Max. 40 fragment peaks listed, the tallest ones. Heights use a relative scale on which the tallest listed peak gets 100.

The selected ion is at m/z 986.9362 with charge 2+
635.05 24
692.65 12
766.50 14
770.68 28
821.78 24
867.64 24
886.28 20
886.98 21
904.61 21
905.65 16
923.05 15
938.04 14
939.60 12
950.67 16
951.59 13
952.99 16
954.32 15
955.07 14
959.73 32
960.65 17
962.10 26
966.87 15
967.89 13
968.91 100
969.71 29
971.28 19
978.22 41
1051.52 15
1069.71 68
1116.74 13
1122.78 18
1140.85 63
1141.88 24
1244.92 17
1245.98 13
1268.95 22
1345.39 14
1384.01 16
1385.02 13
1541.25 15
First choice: [+42.0106]-SAMEEDKATTTASEASSSK, probability 0.99
Molecular formula: C77H129N21O37S | Calculated monoisotopic mass: 1971.8579 Da | Explained intensity: 56% | Bond coverage: 8 of 18 | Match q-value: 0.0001 | From protein: PCI domain-containing protein (SELMODRAFT_166175, D8QWN8) | Order taken from the database: S1-M3, A12-K19
Fragment matches:
968.91	y10+
1069.71	y11+
1140.85	y12+
978.22	precursor-H2O++
867.64	y9+
1141.88	y12+ 13C
635.05	y13++
821.78	y16++
1268.95	y13+
904.61	b8+
1122.78	y12-H2O+
950.67	y10-H2O+
1384.01	y14+
766.50	y8+
1385.02	y14+ 13C
951.59	y10-H2O+ 13C
692.65	y14++

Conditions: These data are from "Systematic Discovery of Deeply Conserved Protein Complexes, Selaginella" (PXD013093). Organism: Selaginella moellendorffii. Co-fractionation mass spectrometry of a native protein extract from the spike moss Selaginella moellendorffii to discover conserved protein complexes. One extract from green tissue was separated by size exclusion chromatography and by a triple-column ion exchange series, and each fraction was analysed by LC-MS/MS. Native extract in Tris/NaCl/NP40 buffer; SEC or triple-column ion exchange (PolyWax, PolyWax, PolyCAT) HPLC fractionation; SP3 or ultrafiltration buffer exchange, reduction/alkylation, trypsin digest, C18 desalting; 75 min data-dependent LC-MS/MS on Orbitrap Fusion/Lumos. The sample: run type: fraction series; material: green tissue; extract: native protein extract, size exclusion chromatography; fraction: SEC fraction 20. Enzymatic digestion was performed using trypsin. The data come from Orbitrap Fusion Lumos. The fragment scans are low resolution (about ±0.5 m/z).